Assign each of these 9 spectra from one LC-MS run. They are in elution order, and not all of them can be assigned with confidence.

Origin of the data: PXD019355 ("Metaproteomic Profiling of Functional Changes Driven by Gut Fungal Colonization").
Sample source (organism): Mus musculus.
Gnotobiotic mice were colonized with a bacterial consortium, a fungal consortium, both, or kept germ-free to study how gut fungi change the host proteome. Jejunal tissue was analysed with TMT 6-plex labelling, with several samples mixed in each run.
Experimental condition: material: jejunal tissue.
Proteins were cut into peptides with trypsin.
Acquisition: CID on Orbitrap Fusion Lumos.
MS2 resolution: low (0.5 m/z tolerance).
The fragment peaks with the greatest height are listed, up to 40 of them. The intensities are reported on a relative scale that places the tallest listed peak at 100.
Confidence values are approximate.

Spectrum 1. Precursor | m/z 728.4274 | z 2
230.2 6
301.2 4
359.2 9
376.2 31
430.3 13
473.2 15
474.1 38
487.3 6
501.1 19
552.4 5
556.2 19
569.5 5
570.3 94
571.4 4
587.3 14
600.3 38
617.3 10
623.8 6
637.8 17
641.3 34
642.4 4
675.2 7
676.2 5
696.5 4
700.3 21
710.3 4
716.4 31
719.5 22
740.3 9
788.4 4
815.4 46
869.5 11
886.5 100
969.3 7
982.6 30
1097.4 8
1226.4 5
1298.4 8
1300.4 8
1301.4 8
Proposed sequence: (tmt)-EDIEVAPPK(tmt)
Est. probability: 0.99
Molecular formula: C60[13C]8H112N12[15N]2O20; Precursor mass error: +1.1 ppm; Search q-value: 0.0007; Source protein: Alcohol dehydrogenase 1 (Adh1, P00329); Cleavage: one end was not made by the enzyme
Fragment assignments: b1 359.2, y1 376.2, y2 473.2, b2 474.1, y3-H2O 552.4, y3 570.3, y3 13C 571.4, b3 587.3, y4 641.3, y4 13C 642.4, b4 716.4, precursor-H2O++ 719.5, y5 740.3, b5 815.4, y6 869.5, b6 886.5, y7 982.6

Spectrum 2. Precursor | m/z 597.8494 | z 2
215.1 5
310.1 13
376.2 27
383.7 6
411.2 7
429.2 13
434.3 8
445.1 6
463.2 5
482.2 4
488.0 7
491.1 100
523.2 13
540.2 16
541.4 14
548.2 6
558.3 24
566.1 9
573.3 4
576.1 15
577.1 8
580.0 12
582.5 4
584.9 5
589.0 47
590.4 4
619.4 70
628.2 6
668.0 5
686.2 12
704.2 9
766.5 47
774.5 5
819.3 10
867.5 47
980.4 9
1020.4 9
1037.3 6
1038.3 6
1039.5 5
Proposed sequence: ITITFQDK(tmt)
Est. probability: 0.99
Molecular formula: C52[13C]4H92N11[15N]O16; Precursor mass error: -1.4 ppm; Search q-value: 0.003; Source protein: Galectin-2 (Lgals2, Q9CQW5)
Fragment assignments: b2 215.1, b3-H2O 310.1, y1 376.2, y4++ 383.7, b4-H2O 411.2, b4 429.2, y5++ 434.3, y2 491.1, a5 548.2, b5-H2O 558.3, b5 576.1, precursor-H2O++ 589.0, y3 619.4, b6-H2O 686.2, b6 704.2, y4 766.5, b7 819.3, y5 867.5, y6 980.4

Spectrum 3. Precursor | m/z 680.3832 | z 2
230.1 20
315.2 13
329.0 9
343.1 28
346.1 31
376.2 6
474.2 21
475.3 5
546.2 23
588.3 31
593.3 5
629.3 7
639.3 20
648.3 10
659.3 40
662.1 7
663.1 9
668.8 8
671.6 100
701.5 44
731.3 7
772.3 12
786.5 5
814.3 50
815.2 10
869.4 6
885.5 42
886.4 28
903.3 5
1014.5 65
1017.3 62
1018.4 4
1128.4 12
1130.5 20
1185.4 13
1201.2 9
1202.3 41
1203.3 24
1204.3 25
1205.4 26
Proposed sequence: (tmt)-LMNLLAENGR
Est. probability: 0.99
Molecular formula: C55[13C]4H103N16[15N]O17S; Precursor mass error: -1.8 ppm; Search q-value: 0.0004; Source protein: ATP synthase peripheral stalk subunit OSCP, mitochondrial (Atp5po, Q9DB20); Cleavage: one end was not made by the enzyme
Fragment assignments: a1 315.2, y3-NH3 329.0, b1 343.1, y3 346.1, b2 474.2, y5 546.2, b3 588.3, y6 659.3, precursor-H2O++ 671.6, b4 701.5, y7 772.3, a5 786.5, b5 814.3, b5 13C 815.2, y8-NH3 869.4, b6 885.5, b7 1014.5, y9 1017.3, y9 13C 1018.4, b8 1128.4, b9 1185.4

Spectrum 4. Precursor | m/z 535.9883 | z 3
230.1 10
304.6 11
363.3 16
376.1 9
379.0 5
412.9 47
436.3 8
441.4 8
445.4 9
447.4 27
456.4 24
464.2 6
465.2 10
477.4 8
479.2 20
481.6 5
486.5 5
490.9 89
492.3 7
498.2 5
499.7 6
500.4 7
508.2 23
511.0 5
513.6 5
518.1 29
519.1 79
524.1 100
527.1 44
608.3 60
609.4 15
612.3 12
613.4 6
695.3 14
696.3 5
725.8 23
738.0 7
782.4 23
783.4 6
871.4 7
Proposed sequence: (tmt)-GLIVIVSSPGGLQH
Est. probability: 0.99
Molecular formula: C70[13C]4H125N18[15N]O20; Precursor mass error: -1.4 ppm; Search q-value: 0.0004; Source protein: Dehydrogenase/reductase SDR family member 1 (Dhrs1, Q99L04); Cleavage: one end was not made by the enzyme
Fragment assignments: y6++ 304.6, b5++ 363.3, b6++ 412.9, y4-H2O 436.3, y9++ 441.4, b7-H2O++ 447.4, b7++ 456.4, b8-H2O++ 490.9, y10++ 498.2, b8++ 499.7, y6 608.3, y6 13C 609.4, b4 612.3, b4 13C 613.4, y7 695.3, y7 13C 696.3, b13++ 725.8, y8 782.4, y8 13C 783.4

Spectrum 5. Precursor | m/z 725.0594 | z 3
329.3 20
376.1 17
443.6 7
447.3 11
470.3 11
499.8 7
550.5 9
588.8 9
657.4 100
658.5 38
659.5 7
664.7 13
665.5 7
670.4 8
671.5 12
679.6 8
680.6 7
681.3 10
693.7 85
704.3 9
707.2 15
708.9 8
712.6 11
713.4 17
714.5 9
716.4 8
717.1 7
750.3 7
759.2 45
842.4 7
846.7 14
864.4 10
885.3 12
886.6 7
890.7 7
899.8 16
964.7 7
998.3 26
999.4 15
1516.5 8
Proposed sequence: (tmt)-YYTEVITNN(deam)GMPLAK(tmt)
Est. probability: 0.70
Alternative assignments: (tmt)-YYTEVITN(deam)NGMPLAK(tmt) - 0.15
Source protein: Lactase/phlorizin hydrolase (Lct, F8VPT3)
Fragment assignments (top candidate): y4++ or b3++ 329.3, y1 376.1, y2 447.3, b6++ 499.8, b7++ 550.5, y4 657.4, y4 13C 658.5, b9++ 664.7, b10++ 693.7, y12++ or b11++ 759.2, b13++ 864.4, b5 885.3, b14++ 899.8, b6 998.3, b6 13C 999.4, b11 or y12 1516.5

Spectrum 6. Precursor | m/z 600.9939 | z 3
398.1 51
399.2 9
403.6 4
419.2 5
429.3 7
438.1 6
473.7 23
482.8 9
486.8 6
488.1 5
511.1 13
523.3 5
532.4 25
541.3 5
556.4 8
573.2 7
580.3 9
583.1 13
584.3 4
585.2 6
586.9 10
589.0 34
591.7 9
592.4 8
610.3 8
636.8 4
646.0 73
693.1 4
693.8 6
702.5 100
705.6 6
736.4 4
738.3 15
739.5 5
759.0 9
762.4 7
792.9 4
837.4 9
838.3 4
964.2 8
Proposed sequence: (tmt)-FDVNTSAVQVLIEH
Est. probability: 0.99
Molecular formula: C78[13C]4H130N19[15N]O25; Precursor mass error: -1.2 ppm; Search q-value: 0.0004; Cleavage: one end was not made by the enzyme
Fragment assignments: y3 398.1, y3 13C 399.2, y7++ 419.2, b7-H2O++ 473.7, b7++ 482.8, y4 511.1, b8-H2O++ 523.3, b8++ 532.4, b3-H2O 573.2, y5 610.3, b10-H2O++ 636.8, b10++ 646.0, b11++ 702.5, y6 738.3, b12++ 759.0, y7 837.4, y7 13C 838.3

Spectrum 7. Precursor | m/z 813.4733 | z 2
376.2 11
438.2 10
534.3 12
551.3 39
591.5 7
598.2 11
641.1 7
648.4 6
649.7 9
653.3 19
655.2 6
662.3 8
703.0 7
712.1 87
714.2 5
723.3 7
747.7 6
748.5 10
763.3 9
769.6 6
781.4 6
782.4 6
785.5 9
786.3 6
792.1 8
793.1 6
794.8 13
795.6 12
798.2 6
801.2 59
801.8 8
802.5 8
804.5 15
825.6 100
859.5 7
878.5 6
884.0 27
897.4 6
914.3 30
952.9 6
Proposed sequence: none found

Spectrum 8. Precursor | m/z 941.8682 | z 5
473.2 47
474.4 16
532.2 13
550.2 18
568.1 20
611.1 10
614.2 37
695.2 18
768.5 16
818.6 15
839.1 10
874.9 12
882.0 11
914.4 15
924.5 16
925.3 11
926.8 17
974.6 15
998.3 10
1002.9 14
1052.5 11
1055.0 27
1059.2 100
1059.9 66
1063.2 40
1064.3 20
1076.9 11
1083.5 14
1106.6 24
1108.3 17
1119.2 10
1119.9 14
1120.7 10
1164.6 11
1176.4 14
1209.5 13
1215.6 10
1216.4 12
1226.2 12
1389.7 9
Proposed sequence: (tmt)-FYAPELLYYAEQYNEILTQC(cam)C(cam)AEADK(tmt)ESC(cam)LTPK(tmt)
Est. probability: 0.90
Molecular formula: C202[13C]12H325N44[15N]3O65S3; Precursor mass error: -0.0 ppm; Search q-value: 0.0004; Source protein: Albumin (Alb, P07724); Cleavage: one end was not made by the enzyme
Fragment assignments: y2 473.2, y2 13C 474.4, y7++ or b7++ 532.2, b3 611.1, y7 1063.2, y7 13C 1064.3

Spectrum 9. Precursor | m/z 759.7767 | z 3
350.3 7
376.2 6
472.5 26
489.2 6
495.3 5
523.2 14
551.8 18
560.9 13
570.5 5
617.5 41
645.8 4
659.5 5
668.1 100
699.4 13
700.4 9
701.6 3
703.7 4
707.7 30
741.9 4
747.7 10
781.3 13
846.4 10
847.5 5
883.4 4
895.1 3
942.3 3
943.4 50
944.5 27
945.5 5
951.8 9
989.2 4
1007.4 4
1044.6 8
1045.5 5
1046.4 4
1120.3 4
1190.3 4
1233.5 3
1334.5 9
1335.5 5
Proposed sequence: (tmt)-VEEFDASLLTPFPLLK(tmt)
Est. probability: 0.99
Molecular formula: C103[13C]8H175N19[15N]2O29; Precursor mass error: +0.4 ppm; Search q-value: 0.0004; Cleavage: one end was not made by the enzyme
Fragment assignments: y4++ 350.3, y1 376.2, y6++ 472.5, y2 489.2, y7++ 523.2, b8-H2O++ 551.8, b8++ 560.9, b9++ 617.5, b10++ 668.1, y4 699.4, b11-H2O++ or b11-NH3++ 707.7, b12-H2O++ or b12-NH3++ 781.3, y5 846.4, y5 13C 847.5, b14++ 895.1, y6 943.4, y6 13C 944.5, b15++ 951.8, b7 1007.4, y7 1044.6, y7 13C 1045.5, b8 1120.3, b9 1233.5, b10 1334.5, b10 13C 1335.5